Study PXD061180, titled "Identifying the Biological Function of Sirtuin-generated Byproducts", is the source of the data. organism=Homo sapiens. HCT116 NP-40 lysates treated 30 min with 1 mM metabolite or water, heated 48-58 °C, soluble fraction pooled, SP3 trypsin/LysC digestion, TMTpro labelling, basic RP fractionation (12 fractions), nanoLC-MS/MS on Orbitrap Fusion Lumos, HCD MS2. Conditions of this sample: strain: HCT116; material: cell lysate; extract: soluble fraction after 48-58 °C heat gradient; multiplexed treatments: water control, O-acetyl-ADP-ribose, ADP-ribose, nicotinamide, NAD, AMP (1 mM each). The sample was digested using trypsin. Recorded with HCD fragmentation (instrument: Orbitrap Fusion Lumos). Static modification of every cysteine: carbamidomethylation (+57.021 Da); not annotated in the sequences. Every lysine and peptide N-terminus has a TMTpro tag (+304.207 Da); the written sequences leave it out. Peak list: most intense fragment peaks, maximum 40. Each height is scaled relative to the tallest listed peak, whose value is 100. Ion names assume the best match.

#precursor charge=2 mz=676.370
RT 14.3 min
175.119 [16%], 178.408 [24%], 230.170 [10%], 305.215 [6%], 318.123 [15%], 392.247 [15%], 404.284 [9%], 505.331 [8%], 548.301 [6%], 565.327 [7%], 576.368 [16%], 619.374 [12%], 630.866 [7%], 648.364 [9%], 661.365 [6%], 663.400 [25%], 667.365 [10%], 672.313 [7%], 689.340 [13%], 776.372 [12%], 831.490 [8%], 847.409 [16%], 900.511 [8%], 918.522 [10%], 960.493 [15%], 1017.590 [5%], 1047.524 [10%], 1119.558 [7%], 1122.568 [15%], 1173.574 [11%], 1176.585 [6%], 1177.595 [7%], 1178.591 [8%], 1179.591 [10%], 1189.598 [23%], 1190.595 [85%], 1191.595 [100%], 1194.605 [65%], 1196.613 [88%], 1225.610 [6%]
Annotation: 175.119: y1+, 305.215: whole tag, 318.123: y2-NH3+, 392.247: b1+, 505.331: b2+, 576.368: b3+, 663.400: b4+, 667.365: precursor-H2O++, 672.313: y6-NH3+, 689.340: y6+, 776.372: y7+, 831.490: b6+, 847.409: y8+, 900.511: b7-H2O+, 918.522: b7+, 960.493: y9+, 1017.590: b8+
Likeliest peptide: SLASPASVCR [99%]
Theoretical neutral mass: 1350.7250 Da
From protein: Leukotriene A-4 hydrolase (LTA4H, P09960)
Residues: 9-18
Protein's organism: Homo sapiens
Cleavage: one end was not made by the enzyme